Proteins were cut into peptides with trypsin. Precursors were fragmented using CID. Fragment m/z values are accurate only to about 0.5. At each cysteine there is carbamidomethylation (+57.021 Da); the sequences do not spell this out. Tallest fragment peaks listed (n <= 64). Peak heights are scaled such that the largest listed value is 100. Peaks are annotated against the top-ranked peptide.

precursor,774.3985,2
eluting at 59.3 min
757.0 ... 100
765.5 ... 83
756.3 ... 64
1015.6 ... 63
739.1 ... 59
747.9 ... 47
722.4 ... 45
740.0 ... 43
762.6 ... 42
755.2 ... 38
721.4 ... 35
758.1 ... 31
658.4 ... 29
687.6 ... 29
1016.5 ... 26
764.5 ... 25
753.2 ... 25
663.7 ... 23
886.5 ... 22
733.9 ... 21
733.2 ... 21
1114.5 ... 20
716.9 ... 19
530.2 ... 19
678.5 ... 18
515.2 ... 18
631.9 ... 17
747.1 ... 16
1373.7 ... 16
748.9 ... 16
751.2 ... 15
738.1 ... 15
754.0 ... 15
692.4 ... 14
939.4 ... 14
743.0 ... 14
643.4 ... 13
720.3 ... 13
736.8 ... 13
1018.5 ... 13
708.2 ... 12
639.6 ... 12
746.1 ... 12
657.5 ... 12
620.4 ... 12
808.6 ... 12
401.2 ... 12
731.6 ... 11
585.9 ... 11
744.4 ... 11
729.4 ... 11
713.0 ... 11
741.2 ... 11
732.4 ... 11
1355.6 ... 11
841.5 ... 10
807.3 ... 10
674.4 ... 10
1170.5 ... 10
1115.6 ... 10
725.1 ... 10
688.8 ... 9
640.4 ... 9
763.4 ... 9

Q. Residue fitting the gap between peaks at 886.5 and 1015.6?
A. Peak-to-peak difference 129.1; matches glutamate (E), residue mass 129.0.

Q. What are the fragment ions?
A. 401.2 [y3 +LIR], 530.2 [y4 +E], 658.4 [y5 +Q], 886.5 [y7 +EV], 1015.6 [y8 +E], 1114.5 [y9 +V], 1373.7 [y12 +TGT], 687.6 [y12^2], 1018.5 [b10], 515.2 [b6-H2O], 765.5 [prec-H2O^2], 1016.5 [y8 isotope], 1115.6 [y9 isotope]

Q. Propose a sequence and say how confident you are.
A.
- SSTGTVEEVQELIR (prob. 0.99)